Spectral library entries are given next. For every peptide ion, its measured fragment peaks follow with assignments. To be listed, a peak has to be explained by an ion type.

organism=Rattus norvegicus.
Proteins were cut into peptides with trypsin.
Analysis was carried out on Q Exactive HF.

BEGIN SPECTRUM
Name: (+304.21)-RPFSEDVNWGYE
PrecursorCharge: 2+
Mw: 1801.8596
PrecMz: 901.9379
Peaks
• 136.076(287) (imm Y)
• 148.060(82) (y1+)
• 159.092(346) (imm W)
• 193.097(109) (int GY-CO)
• 221.092(35) (int GY)
• 244.108(47) (int WG)
• 273.134(37) (int NW-CO)
• 301.129(43) (int NW)
• 311.124(121) (y2+)
• 358.151(31) (int NWG)
• 407.171(22) (int WGY)
• 461.315(70) (b1+)
• 554.224(26) (y4+)
• 576.230(27) (int PFSED)
• 688.410(20) (b3-NH3+)
• 892.930(23) (precursor-H2O++)
• 893.515(28) (a5+)
• 921.512(56) (b5+)
• 1019.511(67) (b6-NH3+)
• 1036.538(776) (b6+)
• 1135.606(155) (b7+)
• 1221.654(203) (a8+)
• 1232.624(81) (b8-NH3+)
• 1249.649(1000) (b8+)
• 1418.703(25) (b9-NH3+)
• 1435.729(168) (b9+)
• 1464.755(92) (a10+)
• 1475.722(117) (b10-NH3+)
• 1492.749(593) (b10+)
• 1802.866(290) (precursor+)
END SPECTRUM
Conf.: almost certain, 99%

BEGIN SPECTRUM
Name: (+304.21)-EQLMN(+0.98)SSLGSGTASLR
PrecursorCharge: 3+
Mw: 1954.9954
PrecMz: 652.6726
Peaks
• 157.061(31) (int SS-H2O)
• 173.128(101) (int SL-CO)
• 175.071(43) (int SS)
• 175.119(127) (y1+)
• 201.123(38) (int SL)
• 247.075(29) (int MN(+0.98))
• 271.173(26) (y2-NH3+)
• 305.214(92) (whole tag)
• 375.235(27) (y3+)
• 406.262(33) (a1+)
• 434.257(188) (b1+)
• 446.272(45) (y4+)
• 534.321(59) (a2+)
• 547.321(42) (y5+)
• 562.316(738) (b2+)
• 604.341(153) (y6+)
• 647.405(131) (a3+)
• 658.373(34) (b3-NH3+)
• 675.400(875) (b3+)
• 691.374(209) (y7+)
• 730.382(129) (y8-H2O+)
• 748.395(1000) (y8+)
• 778.446(29) (a4+)
• 806.440(303) (b4+)
• 843.468(34) (y9-H2O+)
• 861.479(196) (y9+)
• 921.467(85) (b5+)
• 930.499(36) (y10-H2O+)
• 948.511(293) (y10+)
• 990.489(33) (b6-H2O+)
• 1008.499(58) (b6+)
• 1035.543(121) (y11+)
• 1077.520(149) (b7-H2O+)
• 1095.530(68) (b7+)
• 1132.552(59) (y12-H2O+)
• 1150.570(270) (y12+)
• 1281.612(60) (y13+)
END SPECTRUM
Conf.: almost certain, 99%

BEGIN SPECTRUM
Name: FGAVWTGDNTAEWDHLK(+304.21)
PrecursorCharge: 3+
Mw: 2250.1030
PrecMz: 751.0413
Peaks
• 110.071(110) (imm H)
• 120.081(349) (imm F)
• 159.092(357) (imm W)
• 177.102(102) (a2+)
• 205.097(908) (b2+)
• 216.098(76) (int NT)
• 228.134(47) (int GAV)
• 258.160(57) (int VW-CO)
• 276.134(1000) (b3+)
• 286.155(65) (int VW)
• 288.133(62) (int WT)
• 305.214(67) (whole tag)
• 347.208(252) (a4+)
• 375.203(79) (b4+)
• 388.146(49) (int TGDN)
• 451.320(551) (y1+)
• 564.404(410) (y2+)
• 701.463(533) (y3+)
• 816.490(390) (y4+)
• 1002.569(416) (y5+)
• 1113.601(96) (y6-H2O+)
• 1131.607(335) (y6+)
• 1202.649(264) (y7+)
• 1303.696(136) (y8+)
• 1400.717(48) (y9-NH3+)
• 1417.739(196) (y9+)
• 1532.767(84) (y10+)
• 1571.771(84) (y11-H2O+)
• 1589.787(419) (y11+)
• 1672.817(139) (y12-H2O+)
• 1690.834(460) (y12+)
• 1858.893(150) (y13-H2O+)
• 1876.914(228) (y13+)
END SPECTRUM
Conf.: almost certain, 99%

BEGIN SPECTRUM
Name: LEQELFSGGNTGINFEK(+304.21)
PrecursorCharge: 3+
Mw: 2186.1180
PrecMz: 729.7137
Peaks
• 120.081(558) (imm F)
• 215.139(177) (a2+)
• 216.098(42) (int NT)
• 217.097(54) (int FS-H2O)
• 228.134(38) (int IN)
• 230.113(38) (int EQ-CO)
• 234.124(186) (int NF-CO)
• 235.108(32) (int FS)
• 240.098(121) (int EQ-H2O)
• 243.134(204) (b2+)
• 258.108(235) (int EQ)
• 262.119(65) (int NF)
• 273.119(46) (int GNT)
• 305.214(106) (whole tag)
• 316.125(41) (int SGGN)
• 353.182(54) (b3-H2O+)
• 354.166(80) (b3-NH3+)
• 369.139(79) (int EQE-H2O)
• 371.192(290) (b3+)
• 387.149(55) (int EQE)
• 390.202(32) (int ELF)
• 391.161(38) (int NFE)
• 451.320(1000) (y1+)
• 472.236(50) (a4+)
• 482.223(68) (b4-H2O+)
• 500.234(231) (b4+)
• 562.352(221) (y2-H2O+)
• 580.362(960) (y2+)
• 585.323(57) (a5+)
• 613.319(112) (b5+)
• 709.421(33) (y3-H2O+)
• 727.431(631) (y3+)
• 760.389(67) (b6+)
• 824.447(218) (y4-NH3+)
• 841.474(676) (y4+)
• 937.531(36) (y5-NH3+)
• 954.558(63) (y5+)
• 994.554(47) (y6-NH3+)
• 1011.579(121) (y6+)
• 1215.561(36) (b12-H2O+)
• 1233.573(36) (b12+)
END SPECTRUM
Conf.: almost certain, 99%